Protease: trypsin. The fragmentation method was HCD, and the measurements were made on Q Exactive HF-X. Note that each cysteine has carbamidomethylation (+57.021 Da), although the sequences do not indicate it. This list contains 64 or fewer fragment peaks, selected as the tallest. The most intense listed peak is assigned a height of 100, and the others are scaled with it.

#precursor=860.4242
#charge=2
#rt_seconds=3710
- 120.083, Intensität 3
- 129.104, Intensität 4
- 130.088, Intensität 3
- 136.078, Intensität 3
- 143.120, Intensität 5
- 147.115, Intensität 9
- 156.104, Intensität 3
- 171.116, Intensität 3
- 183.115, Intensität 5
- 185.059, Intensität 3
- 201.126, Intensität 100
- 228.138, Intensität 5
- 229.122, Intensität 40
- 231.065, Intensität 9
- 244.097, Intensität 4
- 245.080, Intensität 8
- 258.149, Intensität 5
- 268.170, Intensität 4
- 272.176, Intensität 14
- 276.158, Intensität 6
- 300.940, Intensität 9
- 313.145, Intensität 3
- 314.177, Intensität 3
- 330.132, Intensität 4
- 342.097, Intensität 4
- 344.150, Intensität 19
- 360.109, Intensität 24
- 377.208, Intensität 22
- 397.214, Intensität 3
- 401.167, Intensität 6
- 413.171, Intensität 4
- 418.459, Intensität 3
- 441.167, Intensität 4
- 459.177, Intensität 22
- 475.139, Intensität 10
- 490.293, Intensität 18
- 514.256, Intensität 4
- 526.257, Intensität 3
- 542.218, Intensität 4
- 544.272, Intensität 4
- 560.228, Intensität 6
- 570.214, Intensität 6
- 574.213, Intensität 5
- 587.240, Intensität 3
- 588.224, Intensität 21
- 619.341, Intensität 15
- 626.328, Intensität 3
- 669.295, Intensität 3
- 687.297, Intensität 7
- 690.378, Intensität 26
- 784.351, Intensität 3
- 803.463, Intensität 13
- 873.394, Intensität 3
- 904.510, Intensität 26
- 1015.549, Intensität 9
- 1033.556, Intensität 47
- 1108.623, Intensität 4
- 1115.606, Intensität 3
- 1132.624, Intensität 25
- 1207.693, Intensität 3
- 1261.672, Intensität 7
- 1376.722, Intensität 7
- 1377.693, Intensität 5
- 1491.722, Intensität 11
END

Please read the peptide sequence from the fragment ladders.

Precursor m/z = 860.4242, charge = 2+, neutral mass = 1718.834 Da.

We read the y series from the C-terminus, starting from water plus a proton (19.018):
y1 147.115: +128.097 = K
y2 276.158: +129.043 = E
y3 377.208: +101.050 = T
y4 490.293: +113.085 = L/I
y5 619.341: +129.048 = E
y6 690.378: +71.037 = A
y7 803.463: +113.085 = L/I
y8 904.510: +101.047 = T
y9 1033.556: +129.046 = E
y10 1132.624: +99.068 = V
y11 1261.672: +129.048 = E
y13 1491.722: +230.050 = possibly D + D
Going from the last y ion to the whole peptide (MH+): 228.12 = a gap consistent with D + L/I, or E + V

b series, read from the N-terminus, starting from a proton (1.007):
b2 229.122: +228.115 = a gap consistent with D + L/I, or E + V
b3 344.150: +115.028 = D
b4 459.177: +115.027 = possibly D
b5 588.224: +129.047 = E
b6 687.297: +99.073 = V

From these steps alone: [228.115]D[115.027]EVETLAELTEK. Each L may be isoleucine.

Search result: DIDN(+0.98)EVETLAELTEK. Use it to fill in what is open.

228.115: DI, 228.111 by calculation
115.027: N(+0.98), 115.027 by calculation
Whole peptide: calculated 1718.810 Da, measured 1718.834.

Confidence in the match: 0.99
Ion assignments: 147.115 (y1); 276.158 (y2); 377.208 (y3); 490.293 (y4); 619.341 (y5); 690.378 (y6); 803.463 (y7); 904.510 (y8); 1033.556 (y9); 1132.624 (y10); 1261.672 (y11); 1491.722 (y13); 229.122 (b2); 344.150 (b3); 459.177 (b4); 588.224 (b5); 687.297 (b6); 129.104 (y1-H2O); 130.088 (y1-NH3); 258.149 (y2-H2O); 1015.549 (y9-H2O); 1115.606 (y10-NH3); 441.167 (b4-H2O); 570.214 (b5-H2O); 201.126 (a2); 560.228 (a5); 231.065 (internal-DN(+0.98)); 245.080 (internal-N(+0.98)E); 314.177 (internal-LAE); 342.097 (internal-DN(+0.98)E-H2O); 360.109 (internal-DN(+0.98)E)